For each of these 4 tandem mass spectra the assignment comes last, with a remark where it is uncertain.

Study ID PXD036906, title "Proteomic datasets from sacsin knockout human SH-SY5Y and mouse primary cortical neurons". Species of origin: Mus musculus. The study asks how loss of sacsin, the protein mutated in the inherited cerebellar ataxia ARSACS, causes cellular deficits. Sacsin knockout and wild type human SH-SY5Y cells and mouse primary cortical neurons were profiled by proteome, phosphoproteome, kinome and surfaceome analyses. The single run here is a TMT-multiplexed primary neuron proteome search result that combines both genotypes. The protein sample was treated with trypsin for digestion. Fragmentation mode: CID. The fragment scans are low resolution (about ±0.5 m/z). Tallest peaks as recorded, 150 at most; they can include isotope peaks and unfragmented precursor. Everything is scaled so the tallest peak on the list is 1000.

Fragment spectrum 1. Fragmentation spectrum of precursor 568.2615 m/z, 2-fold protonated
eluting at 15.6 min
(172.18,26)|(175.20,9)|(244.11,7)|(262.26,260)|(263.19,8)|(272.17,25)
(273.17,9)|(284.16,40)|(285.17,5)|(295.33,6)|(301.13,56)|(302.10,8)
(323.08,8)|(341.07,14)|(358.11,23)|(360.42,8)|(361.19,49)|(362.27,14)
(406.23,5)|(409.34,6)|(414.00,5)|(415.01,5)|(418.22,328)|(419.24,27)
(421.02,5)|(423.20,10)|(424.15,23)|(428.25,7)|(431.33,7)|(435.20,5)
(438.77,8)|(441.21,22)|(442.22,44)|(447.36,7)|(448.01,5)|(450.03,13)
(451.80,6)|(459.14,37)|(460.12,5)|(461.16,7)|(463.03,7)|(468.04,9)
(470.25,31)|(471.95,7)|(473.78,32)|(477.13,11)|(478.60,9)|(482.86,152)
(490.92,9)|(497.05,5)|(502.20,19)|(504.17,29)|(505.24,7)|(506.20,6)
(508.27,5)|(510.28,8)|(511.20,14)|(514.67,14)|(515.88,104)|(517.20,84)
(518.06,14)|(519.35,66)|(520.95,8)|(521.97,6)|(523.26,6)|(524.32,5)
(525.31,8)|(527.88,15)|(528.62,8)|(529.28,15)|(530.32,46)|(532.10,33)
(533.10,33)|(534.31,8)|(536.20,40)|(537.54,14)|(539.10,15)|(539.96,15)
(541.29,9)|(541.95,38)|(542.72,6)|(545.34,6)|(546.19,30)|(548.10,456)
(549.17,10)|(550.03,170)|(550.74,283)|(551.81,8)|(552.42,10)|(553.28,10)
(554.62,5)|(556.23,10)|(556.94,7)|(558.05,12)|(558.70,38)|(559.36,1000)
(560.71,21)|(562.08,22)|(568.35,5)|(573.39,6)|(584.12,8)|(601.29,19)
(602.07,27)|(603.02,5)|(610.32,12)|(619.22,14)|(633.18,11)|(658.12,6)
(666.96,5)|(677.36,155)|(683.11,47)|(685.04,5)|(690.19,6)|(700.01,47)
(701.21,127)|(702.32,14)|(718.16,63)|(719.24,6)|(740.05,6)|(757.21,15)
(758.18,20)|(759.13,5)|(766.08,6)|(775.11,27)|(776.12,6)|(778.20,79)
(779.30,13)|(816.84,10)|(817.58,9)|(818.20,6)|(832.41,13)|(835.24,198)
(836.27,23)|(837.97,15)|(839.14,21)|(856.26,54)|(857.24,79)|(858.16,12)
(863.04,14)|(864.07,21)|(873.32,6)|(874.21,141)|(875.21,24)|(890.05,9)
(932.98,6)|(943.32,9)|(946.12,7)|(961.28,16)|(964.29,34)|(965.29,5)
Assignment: none found

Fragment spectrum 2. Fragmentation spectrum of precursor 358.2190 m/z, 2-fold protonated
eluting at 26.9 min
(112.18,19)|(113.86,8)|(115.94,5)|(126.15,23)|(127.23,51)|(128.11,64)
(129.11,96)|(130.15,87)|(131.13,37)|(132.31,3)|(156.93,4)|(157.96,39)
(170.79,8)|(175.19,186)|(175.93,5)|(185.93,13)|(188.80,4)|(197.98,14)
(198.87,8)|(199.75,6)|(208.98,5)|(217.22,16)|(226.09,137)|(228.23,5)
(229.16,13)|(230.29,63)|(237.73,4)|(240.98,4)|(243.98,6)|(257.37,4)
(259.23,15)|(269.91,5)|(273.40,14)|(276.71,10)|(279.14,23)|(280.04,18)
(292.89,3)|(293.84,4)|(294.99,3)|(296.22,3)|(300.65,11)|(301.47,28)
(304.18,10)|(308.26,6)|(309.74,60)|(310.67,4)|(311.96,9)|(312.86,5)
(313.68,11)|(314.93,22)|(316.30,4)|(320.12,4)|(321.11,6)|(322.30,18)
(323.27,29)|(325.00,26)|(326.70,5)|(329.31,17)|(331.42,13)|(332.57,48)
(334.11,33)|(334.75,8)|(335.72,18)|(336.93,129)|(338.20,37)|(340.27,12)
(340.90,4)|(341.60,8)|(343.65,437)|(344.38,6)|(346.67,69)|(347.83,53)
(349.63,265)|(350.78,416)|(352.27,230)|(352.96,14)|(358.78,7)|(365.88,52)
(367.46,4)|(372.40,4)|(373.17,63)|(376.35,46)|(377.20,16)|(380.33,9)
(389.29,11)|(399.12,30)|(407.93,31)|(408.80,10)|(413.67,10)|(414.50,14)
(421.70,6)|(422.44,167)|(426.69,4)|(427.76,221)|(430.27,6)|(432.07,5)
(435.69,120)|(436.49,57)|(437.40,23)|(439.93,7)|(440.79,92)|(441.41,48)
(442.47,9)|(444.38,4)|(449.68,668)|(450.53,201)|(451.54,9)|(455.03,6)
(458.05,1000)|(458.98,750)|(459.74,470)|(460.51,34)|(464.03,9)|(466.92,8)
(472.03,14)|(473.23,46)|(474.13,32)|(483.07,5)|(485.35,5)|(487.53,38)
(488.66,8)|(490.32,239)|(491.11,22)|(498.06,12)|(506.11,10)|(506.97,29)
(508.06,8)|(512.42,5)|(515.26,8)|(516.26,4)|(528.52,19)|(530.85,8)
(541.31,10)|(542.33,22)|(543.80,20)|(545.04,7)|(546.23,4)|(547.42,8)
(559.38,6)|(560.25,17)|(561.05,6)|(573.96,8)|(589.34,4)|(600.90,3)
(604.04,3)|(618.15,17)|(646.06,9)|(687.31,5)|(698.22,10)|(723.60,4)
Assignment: no reliable match

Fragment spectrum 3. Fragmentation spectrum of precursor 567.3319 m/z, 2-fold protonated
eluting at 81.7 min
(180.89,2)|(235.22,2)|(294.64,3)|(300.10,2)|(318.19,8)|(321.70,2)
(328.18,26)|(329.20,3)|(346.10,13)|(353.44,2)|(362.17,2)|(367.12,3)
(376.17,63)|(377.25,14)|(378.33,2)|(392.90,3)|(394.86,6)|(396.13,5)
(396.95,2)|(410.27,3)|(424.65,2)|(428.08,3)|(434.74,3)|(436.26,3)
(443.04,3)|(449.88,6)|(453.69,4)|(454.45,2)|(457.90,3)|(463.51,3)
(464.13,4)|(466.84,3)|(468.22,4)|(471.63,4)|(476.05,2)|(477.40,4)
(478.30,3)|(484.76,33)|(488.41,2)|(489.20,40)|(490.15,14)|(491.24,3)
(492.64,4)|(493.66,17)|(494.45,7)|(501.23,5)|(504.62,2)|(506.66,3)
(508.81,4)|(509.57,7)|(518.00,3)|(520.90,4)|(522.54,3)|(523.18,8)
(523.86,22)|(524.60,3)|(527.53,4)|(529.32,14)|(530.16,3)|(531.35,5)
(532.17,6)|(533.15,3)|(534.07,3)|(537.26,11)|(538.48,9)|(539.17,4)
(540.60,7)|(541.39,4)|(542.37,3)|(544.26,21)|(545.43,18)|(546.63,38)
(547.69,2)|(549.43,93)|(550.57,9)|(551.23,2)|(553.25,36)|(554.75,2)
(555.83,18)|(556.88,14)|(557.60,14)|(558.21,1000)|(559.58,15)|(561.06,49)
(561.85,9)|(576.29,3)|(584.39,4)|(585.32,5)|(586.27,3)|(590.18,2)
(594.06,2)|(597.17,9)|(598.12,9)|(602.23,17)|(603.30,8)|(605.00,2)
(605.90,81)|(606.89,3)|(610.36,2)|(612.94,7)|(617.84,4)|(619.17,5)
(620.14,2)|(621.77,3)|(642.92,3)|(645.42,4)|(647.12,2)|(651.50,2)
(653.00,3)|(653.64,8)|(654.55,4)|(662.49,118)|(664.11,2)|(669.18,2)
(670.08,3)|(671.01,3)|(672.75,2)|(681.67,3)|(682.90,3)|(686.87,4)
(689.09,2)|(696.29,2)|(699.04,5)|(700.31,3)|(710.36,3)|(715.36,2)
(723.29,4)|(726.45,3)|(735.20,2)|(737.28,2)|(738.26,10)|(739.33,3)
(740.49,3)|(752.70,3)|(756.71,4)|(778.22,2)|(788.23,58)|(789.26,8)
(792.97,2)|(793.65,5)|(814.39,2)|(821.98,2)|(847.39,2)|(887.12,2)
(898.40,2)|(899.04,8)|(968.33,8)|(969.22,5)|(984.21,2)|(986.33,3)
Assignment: no reliable match

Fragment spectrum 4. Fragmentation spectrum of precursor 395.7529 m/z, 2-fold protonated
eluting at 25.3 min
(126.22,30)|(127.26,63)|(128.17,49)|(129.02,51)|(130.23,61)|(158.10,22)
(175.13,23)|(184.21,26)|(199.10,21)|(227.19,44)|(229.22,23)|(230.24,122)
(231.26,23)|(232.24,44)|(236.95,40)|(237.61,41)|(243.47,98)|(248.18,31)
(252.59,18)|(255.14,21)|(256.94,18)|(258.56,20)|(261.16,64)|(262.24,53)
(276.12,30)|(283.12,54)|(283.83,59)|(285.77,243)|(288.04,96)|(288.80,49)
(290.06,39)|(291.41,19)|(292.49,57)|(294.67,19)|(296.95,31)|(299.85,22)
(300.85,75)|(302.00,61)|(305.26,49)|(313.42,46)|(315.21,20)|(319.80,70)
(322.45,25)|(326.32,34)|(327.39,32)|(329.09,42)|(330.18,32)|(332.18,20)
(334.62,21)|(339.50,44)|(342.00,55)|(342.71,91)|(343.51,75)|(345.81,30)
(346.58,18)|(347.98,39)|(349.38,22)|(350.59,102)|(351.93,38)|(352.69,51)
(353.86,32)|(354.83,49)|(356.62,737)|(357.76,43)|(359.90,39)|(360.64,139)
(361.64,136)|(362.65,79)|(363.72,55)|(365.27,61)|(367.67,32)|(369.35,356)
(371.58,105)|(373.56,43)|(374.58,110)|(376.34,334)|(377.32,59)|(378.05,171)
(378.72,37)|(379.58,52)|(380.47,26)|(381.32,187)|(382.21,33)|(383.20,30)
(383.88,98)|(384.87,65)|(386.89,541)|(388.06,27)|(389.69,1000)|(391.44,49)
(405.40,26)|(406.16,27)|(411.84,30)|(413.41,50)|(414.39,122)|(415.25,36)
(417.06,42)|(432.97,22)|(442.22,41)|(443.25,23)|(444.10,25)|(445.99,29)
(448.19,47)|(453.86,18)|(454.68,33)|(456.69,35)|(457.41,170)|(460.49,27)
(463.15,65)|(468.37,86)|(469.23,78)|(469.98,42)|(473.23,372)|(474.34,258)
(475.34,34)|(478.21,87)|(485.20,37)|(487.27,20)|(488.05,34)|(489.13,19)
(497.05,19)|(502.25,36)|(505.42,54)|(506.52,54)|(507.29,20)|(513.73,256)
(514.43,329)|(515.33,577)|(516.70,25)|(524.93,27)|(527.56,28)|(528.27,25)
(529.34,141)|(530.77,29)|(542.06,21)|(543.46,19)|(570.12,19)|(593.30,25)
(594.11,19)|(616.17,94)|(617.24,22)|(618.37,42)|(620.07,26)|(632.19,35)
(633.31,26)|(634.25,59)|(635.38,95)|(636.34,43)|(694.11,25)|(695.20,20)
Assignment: no confident match